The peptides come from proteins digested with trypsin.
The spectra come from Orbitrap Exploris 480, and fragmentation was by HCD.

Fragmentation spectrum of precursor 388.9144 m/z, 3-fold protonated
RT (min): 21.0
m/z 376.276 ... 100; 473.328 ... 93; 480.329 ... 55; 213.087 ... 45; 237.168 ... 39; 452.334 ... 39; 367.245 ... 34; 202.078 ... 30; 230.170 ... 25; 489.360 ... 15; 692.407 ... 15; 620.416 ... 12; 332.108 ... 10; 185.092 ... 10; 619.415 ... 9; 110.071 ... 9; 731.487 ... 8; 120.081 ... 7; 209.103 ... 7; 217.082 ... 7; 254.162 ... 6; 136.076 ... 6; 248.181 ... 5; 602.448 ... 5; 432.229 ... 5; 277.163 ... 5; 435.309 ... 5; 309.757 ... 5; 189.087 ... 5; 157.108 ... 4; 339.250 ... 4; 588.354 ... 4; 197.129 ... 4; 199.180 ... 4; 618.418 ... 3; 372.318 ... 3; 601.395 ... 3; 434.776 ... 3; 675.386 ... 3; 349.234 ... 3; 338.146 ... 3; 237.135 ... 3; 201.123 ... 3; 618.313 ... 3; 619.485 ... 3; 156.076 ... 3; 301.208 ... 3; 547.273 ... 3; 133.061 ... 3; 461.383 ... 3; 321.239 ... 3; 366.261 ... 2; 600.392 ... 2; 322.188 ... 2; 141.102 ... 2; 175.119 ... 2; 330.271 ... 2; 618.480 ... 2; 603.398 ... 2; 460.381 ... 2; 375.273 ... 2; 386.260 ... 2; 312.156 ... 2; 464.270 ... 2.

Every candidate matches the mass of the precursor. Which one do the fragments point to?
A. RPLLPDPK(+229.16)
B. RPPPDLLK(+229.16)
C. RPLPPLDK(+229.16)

(A)
Ion matches (b and y): 8 for A, 4 for B and 3 for C.

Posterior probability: 0.99
Peak annotations: b3-H2O++ at 175.119; internal PD-CO at 185.092; internal PD at 213.087; whole tag at 230.170; b2-NH3 at 237.135; y2++ at 237.168; b2 at 254.162; a3 at 339.250; b3-H2O at 349.234; b3 at 367.245; y1 at 376.276; a4 at 452.334; y2 at 473.328; b4 at 480.329; y3 at 588.354; b6-NH3 at 675.386; b6 at 692.407